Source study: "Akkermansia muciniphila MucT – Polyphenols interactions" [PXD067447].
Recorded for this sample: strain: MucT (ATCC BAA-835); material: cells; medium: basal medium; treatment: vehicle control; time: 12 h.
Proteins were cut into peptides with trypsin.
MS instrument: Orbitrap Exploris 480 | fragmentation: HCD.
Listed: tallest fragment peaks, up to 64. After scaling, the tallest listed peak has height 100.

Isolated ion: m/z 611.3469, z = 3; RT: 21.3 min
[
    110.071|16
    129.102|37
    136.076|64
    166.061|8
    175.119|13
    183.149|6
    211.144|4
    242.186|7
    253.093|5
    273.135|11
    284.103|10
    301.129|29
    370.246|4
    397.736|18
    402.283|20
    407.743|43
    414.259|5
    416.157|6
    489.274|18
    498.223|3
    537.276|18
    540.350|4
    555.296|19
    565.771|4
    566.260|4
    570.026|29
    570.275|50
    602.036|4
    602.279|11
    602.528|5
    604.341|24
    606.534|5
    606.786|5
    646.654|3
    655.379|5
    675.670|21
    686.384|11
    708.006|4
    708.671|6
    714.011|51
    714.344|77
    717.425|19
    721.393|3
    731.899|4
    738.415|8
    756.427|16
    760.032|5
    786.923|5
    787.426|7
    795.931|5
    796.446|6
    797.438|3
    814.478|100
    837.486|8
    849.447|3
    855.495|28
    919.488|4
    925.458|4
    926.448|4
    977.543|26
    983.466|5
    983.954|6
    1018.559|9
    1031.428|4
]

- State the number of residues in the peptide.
  Length: 16 residues.

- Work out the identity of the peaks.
  402.283,y3 +VRK
604.341,y5 +SD
717.425,y6 +L
814.478,y7 +P
407.743,y7^2+
977.543,y8 +Y
489.274,y8^2+
731.899,y13^2+
795.931,y14^2+ +Q
242.186,b2 +LK
370.246,b3 +Q
540.350,b5 +AV
655.379,b6 +D
756.427,b7 +T
855.495,b8 +V
1018.559,b9 +Y
129.102,y1-18
786.923,y14-18^2+
738.415,b7-18
837.486,b8-18
183.149,internal-PL-28
211.144,internal-PL
136.076,Imm-Y
787.426,y14-18^2+ isotope

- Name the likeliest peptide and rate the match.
  LKQAVDTVYPLSDVRK (near certain)